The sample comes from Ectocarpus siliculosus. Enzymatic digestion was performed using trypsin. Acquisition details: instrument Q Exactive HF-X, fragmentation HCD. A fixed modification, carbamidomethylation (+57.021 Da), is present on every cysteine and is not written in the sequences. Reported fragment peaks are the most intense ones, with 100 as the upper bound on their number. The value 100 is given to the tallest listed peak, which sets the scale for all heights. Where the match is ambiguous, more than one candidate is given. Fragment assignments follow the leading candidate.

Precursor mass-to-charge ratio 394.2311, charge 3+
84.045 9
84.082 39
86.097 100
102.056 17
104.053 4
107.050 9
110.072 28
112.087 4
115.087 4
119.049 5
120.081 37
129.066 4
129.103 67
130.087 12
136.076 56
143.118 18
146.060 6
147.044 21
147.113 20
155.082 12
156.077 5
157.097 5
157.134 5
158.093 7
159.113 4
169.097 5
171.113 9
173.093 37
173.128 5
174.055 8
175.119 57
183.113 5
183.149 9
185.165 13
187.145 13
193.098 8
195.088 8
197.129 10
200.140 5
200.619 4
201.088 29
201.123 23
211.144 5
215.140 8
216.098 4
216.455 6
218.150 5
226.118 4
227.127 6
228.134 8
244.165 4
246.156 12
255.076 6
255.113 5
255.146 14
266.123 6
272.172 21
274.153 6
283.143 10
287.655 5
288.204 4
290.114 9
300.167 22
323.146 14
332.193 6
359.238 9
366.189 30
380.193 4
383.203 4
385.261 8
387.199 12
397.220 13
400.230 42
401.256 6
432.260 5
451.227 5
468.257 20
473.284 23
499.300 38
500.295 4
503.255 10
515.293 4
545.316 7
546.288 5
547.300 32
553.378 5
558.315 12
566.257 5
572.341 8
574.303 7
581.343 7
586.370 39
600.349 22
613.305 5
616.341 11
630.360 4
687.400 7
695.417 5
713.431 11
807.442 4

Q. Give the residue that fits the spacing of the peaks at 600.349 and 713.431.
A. It works out to 113.082, which fits leucine or isoleucine (L/I) (residue mass 113.084).

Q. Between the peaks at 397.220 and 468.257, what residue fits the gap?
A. Here the gap is 71.037, a match for alanine (A) with its residue mass of 71.037.

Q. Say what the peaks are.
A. 175.119 y1; 272.172 y2; 499.300 y4; 600.349 y5; 713.431 y6; 300.167 b3; 397.220 b4; 468.257 b5; 581.343 b6; 158.093 y1-NH3; 255.146 y2-NH3; 695.417 y6-H2O; 432.260 y8-H2O^2; 169.097 b2-NH3; 283.143 b3-NH3; 380.193 b4-NH3; 451.227 b5-NH3; 226.118 b5-NH3^2; 84.082 imm. K-NH3; 86.097 imm. L/I; 112.087 imm. R-NH3

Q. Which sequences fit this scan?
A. KGNPALTNLPR - 99%

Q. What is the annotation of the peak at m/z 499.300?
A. The peak at m/z 499.300 is y4: the last 4 residues (NLPR), charge 1+.

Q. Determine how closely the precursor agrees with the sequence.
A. The expected m/z is 394.2314, making the error -0.8 ppm.

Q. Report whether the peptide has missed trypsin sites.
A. 1, on the C-terminal side of K1.